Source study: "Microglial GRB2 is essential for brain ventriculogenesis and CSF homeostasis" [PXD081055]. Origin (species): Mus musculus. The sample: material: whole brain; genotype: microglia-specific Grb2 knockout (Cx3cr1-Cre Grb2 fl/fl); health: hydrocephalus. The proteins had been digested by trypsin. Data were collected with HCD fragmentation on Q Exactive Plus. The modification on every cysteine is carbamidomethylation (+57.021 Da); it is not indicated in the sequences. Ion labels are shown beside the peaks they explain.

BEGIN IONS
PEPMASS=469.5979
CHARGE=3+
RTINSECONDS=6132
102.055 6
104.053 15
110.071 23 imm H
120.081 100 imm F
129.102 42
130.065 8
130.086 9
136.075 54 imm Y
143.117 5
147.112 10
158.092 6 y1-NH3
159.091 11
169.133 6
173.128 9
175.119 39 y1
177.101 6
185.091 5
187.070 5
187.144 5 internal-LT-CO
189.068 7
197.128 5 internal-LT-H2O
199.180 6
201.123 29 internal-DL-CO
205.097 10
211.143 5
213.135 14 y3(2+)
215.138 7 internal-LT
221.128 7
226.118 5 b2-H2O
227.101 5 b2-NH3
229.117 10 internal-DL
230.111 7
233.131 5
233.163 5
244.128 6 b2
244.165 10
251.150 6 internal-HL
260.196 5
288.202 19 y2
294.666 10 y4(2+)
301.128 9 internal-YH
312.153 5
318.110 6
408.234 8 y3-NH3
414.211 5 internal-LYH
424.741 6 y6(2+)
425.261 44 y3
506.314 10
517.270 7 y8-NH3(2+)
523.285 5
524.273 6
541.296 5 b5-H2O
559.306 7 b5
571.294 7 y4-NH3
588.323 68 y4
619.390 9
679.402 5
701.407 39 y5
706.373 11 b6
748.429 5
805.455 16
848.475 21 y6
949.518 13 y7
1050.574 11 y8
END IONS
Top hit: KDLTTFLYHLR
Reliability: confident, 99%
Mass error: +0.1 ppm
Intensity explained: 69%
Taxon: Mus musculus
Observed mass: 1405.772 Da
Order not shown by the fragments: K1-D2